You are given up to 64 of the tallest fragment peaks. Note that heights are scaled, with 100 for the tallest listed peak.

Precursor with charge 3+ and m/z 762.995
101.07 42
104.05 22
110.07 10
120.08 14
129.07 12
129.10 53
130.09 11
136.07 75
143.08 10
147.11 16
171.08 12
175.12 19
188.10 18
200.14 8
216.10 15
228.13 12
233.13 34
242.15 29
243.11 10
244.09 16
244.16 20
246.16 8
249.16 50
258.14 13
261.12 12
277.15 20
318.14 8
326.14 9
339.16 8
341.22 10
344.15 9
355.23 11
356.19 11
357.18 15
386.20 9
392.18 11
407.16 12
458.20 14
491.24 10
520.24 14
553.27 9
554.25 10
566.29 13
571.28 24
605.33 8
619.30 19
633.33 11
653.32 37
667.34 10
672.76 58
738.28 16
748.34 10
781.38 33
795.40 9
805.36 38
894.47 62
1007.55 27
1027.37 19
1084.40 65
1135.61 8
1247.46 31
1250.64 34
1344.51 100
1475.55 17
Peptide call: NTQNLLQMPYGC(cys)GEQNMAR
Chance of being right: 90%
Theoretical neutral mass: 2285.9650 Da
Bonds covered: 15 of 18
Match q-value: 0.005
Protein's organism: Bos taurus
Measured neutral mass: 2285.963 Da
Residues whose order the peaks leave open: N1-T2, L6-Q7, N16-M17
Labelled peaks:
- 175.12: y1
- 246.16: y2
- 491.24: y4
- 619.30: y5
- 748.34: y6
- 805.36: y7
- 1027.37: y8
- 1084.40: y9
- 1247.46: y10
- 1344.51: y11
- 672.76: y11++
- 1475.55: y12
- 738.28: y12++
- 216.10: b2
- 344.15: b3
- 458.20: b4
- 571.28: b5
- 326.14: b3-H2O
- 553.27: b5-H2O
- 554.25: b5-NH3
- 667.34: b6-NH3
- 795.40: b7-NH3
- 188.10: a2
- 200.14: internal NL-CO
- 228.13: internal NL
- 233.13: internal PY-CO
- 242.15: internal LQ
- 243.11: internal QN
- 261.12: internal PY
- 318.14: internal PYG
- 341.22: internal NLL
- 355.23: internal LLQ
- 356.19: internal QNL
- 101.07: imm Q
- 104.05: imm M
- 136.07: imm Y

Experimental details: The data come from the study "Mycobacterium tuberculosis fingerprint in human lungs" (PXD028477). The study covers Homo sapiens and Mycobacterium tuberculosis H37Rv. Enzyme used for proteolysis: trypsin. MS/MS acquired on Q Exactive HF-X.